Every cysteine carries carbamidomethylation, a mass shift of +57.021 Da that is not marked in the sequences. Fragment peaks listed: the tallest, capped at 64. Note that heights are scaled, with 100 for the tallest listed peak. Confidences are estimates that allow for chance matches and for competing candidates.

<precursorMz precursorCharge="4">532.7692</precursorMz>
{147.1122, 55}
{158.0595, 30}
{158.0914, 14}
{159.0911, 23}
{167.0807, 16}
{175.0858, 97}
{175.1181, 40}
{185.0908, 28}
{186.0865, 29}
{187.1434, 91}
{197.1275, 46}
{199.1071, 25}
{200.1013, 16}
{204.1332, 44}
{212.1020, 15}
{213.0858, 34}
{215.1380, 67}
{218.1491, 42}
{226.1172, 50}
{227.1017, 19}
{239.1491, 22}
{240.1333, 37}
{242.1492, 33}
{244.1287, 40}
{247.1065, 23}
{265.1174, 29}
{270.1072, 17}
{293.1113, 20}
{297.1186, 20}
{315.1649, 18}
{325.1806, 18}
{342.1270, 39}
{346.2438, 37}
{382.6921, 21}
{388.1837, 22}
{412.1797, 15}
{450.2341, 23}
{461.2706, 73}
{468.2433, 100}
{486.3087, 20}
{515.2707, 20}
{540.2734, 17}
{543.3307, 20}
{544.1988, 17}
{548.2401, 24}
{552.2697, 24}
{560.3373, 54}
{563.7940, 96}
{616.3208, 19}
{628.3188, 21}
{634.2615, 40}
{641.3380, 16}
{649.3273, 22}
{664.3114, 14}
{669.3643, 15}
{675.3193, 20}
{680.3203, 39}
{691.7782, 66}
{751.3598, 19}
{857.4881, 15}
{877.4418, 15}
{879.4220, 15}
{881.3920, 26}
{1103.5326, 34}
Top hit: EIKDPDAQKPEDW(ox)VDKAK
ID confidence: likely, 70%
Next best: anything else (unlikely, 30%)
Annotated peaks: y1 147.1122 | Imm-W 159.0911 | a2 215.1380 | y2 218.1491 | int. DKA 315.1649 | int. PED 342.1270 | y3 346.2438 | int. PDAQ 412.1797 | y4 461.2706 | b4-18 468.2433 | int. PDAQK 540.2734 | int. PEDW(ox) 544.1988 | y9^2 552.2697 | y5 560.3373 | y10^2 616.3208 | b6-18 680.3203 | b7-18 751.3598 | y7 877.4418 | y15^2 879.4220 | y9 1103.5326

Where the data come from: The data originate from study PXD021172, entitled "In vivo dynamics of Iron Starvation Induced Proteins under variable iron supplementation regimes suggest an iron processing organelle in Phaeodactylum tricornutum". Sample species: Phaeodactylum tricornutum. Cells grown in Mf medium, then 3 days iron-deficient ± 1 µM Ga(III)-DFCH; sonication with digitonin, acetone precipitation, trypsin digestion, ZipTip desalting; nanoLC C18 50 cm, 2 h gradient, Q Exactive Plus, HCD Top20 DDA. Sample conditions: material: cells. Proteins were proteolysed with trypsin. The spectra were recorded on Q Exactive Plus.